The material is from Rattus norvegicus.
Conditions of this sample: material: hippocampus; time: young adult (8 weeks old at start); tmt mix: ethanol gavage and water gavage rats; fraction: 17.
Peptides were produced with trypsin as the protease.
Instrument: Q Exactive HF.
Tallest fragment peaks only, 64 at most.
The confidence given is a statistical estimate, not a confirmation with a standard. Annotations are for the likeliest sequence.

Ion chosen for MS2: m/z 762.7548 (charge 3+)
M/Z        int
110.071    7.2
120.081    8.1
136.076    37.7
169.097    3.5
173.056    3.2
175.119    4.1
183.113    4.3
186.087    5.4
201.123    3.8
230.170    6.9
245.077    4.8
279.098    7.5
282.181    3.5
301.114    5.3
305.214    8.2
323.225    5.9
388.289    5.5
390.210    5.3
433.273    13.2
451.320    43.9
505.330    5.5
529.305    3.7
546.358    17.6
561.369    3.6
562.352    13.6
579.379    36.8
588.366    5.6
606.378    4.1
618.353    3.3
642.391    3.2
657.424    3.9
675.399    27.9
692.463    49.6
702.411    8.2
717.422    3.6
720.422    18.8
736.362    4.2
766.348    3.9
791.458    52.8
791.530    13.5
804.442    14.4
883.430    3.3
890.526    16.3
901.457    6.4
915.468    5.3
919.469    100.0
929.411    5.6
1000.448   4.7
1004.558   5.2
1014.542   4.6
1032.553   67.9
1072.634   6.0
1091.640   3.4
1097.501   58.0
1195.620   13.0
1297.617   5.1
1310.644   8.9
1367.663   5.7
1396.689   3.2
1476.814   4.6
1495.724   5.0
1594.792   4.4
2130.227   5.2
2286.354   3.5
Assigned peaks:
m/z 451.320: y1 +K[TMTpro]
m/z 579.379: y2 +Q
m/z 692.463: y3 +L
m/z 791.530: y4 +V
m/z 1091.640: y7 +DGQ
m/z 433.273: b1 +[TMTpro]-Q
m/z 546.358: b2 +L
m/z 675.399: b3 +E
m/z 804.442: b4 +E
m/z 919.469: b5 +D
m/z 1032.553: b6 +L
m/z 1195.620: b7 +Y
m/z 1310.644: b8 +D
m/z 1367.663: b9 +G
m/z 1495.724: b10 +Q
m/z 1594.792: b11 +V
m/z 561.369: y2-18
m/z 562.352: y2-17
m/z 901.457: b5-18
m/z 1014.542: b6-18
m/z 1004.558: a6
m/z 173.056: internal DG
m/z 186.087: internal GQ
m/z 245.077: internal ED
m/z 279.098: internal YD
m/z 301.114: internal DGQ
m/z 136.076: imm Y
m/z 305.214: intact tag
Proposed sequence: [TMTpro]-QLEEDLYDGQVLQK[TMTpro]
Confidence in the match: 99%
Also possible: none
Mods: a TMTpro tag on the N-terminus and a TMTpro tag on K14 | Molecular formula: C89[13C]14H166N20[15N]4O33 | Calculated monoisotopic mass: 2285.2400 Da | Precursor error: +1.1 ppm | Share of listed intensity explained: 64% | Backbone bonds with an ion: 13 of 13 | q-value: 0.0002